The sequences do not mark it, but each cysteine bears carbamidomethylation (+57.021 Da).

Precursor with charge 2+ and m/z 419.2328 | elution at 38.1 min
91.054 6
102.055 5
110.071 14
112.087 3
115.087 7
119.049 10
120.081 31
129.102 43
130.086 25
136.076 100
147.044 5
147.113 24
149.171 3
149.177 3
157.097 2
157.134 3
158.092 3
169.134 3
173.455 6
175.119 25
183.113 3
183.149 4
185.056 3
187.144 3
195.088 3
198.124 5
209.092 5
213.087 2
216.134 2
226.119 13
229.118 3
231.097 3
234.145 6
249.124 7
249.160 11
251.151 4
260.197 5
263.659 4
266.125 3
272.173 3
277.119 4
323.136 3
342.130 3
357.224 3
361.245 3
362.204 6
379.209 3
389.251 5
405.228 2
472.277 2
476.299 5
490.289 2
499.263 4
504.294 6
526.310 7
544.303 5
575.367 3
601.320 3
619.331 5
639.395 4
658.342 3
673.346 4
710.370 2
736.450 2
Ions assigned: 147.113 y1+ +K | 234.145 y2+ +S | 362.204 y4+ +GA | 499.263 y5+ +H | 226.119 b2+ +PQ | 129.102 y1-H2O+ | 130.086 y1-NH3+ | 216.134 y2-H2O+ | 209.092 b2-NH3+ | 673.346 b7-H2O+ | 198.124 a2+ | 266.125 internal-HGA | 379.209 internal-QIH | 110.071 H immonium
Best hit: PQIHGASK
ID confidence: secure
Competing matches: n/a
Calculated monoisotopic mass: 836.4505 Da | Mass error: +0.7 ppm | Matched intensity: 31% | Backbone bonds with an ion: 5 of 7 | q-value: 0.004 | Protein's organism: Fusobacterium nucleatum | Specificity: one end was not made by the enzyme

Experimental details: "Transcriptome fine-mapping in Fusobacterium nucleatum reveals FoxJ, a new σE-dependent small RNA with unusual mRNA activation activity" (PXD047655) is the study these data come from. The sample originates from Fusobacterium nucleatum subsp. nucleatum ATCC 23726. The sample: strain: ATCC 23726; material: cells; genome: NZ_CP028109.1. The proteins had been digested by trypsin. Precursors were fragmented using HCD; instrument: Orbitrap Fusion.